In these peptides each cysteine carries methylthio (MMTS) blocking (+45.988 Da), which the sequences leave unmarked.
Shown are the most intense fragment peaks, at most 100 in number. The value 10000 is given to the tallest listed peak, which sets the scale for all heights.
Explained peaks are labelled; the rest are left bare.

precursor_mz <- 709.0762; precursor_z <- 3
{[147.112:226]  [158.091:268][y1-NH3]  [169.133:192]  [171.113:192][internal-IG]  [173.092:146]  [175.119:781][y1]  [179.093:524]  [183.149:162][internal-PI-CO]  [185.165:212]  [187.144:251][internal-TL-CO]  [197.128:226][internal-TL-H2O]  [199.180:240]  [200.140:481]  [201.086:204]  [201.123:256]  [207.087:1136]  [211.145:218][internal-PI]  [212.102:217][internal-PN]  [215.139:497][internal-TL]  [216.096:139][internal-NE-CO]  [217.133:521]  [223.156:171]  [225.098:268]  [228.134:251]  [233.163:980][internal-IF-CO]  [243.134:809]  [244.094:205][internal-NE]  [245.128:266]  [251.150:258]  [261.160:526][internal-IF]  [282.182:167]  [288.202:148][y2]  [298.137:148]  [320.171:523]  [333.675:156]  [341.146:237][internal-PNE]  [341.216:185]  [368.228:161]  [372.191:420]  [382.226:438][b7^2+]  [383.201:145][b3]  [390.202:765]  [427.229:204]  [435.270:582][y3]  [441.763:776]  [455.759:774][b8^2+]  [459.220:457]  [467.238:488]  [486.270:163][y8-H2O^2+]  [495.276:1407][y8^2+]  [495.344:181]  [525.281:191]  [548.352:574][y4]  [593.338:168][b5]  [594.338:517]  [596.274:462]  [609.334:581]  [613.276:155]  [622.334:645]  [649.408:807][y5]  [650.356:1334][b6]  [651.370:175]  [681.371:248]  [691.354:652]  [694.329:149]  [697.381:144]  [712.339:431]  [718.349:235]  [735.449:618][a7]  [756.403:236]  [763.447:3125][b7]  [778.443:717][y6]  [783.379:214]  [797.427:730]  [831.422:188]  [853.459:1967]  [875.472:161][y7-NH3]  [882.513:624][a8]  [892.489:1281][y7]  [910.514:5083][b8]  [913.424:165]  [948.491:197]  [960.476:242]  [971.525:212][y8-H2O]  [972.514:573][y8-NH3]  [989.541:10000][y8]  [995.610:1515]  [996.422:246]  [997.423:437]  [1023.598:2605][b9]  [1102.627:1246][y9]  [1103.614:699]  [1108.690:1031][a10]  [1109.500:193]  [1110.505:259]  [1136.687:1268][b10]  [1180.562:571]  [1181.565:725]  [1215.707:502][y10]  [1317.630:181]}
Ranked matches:
- PREPIGIFILPNETLFIR	99%
PTMs: none; Monoisotopic mass: 2124.2095 Da; Error: -1.3 ppm; From protein: Translation initiation factor eIF2B subunit gamma (GCD1, P09032); Precursor neutral mass: 2124.207 Da

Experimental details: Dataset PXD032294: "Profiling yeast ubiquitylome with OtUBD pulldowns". The material is from Saccharomyces cerevisiae. Experimental condition: material: whole cell lysate, affinity pulldown eluate; medium: YPD; time: mid-exponential phase. The peptides come from proteins digested with trypsin. Mass spectrometer used: Q Exactive.